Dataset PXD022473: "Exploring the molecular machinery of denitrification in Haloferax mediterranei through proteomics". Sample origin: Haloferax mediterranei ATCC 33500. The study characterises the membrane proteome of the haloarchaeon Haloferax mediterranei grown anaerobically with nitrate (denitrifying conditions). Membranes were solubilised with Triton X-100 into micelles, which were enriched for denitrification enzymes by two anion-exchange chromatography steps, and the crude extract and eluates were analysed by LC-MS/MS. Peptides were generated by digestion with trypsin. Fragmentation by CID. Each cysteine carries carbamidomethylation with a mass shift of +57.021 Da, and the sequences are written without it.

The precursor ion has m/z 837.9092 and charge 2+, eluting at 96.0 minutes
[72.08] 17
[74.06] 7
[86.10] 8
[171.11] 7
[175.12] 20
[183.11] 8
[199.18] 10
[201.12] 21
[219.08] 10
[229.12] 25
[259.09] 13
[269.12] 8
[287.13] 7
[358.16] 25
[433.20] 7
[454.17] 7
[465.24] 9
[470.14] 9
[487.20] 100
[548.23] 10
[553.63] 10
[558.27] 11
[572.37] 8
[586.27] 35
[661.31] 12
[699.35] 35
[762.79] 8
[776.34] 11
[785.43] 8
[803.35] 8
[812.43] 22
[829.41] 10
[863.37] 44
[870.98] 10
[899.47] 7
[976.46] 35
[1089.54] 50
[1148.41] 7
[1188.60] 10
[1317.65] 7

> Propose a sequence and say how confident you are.
DIEEVIISDLDEER
Confidence: confident, 99%
Runners-up: none close

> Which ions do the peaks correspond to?
y1 175.12
y3 433.20
y4 548.23
y5 661.31
y6 776.34
y7 863.37
y8 976.46
y9 1089.54
y10 1188.60
y11 1317.65
b2 229.12
b3 358.16
b4 487.20
b5 586.27
b6 699.35
b7 812.43
b8 899.47
y2-NH3 287.13
a2 201.12
a5 558.27
internal EE 259.09
V immonium 72.08
L/I immonium 86.10

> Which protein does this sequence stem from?
Alanine dehydrogenase (ocd1, I3R1P5), residues 157 to 170.

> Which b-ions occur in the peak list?
b2, b3, b4, b5, b6, b7 and b8.